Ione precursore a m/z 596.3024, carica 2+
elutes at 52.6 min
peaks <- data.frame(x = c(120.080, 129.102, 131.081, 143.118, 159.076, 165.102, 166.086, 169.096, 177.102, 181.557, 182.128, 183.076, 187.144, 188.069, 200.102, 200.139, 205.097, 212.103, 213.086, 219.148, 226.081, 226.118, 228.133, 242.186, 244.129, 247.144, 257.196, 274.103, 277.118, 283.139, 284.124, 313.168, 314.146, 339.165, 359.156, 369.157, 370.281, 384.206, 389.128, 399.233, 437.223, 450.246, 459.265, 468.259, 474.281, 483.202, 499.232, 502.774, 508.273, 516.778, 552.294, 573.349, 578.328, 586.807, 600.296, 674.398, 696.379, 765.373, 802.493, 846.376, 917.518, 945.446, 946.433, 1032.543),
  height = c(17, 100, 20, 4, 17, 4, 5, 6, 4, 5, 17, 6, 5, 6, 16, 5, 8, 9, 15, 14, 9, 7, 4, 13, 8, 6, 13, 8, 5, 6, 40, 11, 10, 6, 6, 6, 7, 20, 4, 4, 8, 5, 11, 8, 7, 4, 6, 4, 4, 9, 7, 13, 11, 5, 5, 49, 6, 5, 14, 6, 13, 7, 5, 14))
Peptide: AQNLIDDKQF
Assignment confidence: good
Modifications: none
Cleavages seen: 4 of 9
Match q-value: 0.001
Protein match: SH3 and multiple ankyrin repeat domains protein 3 (SHANK3, Q9BYB0)
Measured neutral mass: 1190.590 Da
Peak annotations:
* 120.080 = imm F
* 166.086 = y1
* 183.076 = b2-NH3
* 200.102 = b2
* 277.118 = y2-NH3
* 314.146 = b3
* 765.373 = y6

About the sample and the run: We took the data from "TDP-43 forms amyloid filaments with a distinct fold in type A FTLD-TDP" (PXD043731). Source organism: Homo sapiens. The study determines cryo-EM structures of assembled TDP-43 filaments from prefrontal cortex of individuals with type A FTLD-TDP. Mass spectrometry of the sarkosyl-insoluble, pronase-treated filament fraction was used to identify post-translational modifications of assembled TDP-43. The two runs are STAGE-tip fractions of chymotryptic digests; there is no control group. The protein sample was treated with chymotrypsin for digestion. Acquired on Orbitrap Eclipse with HCD.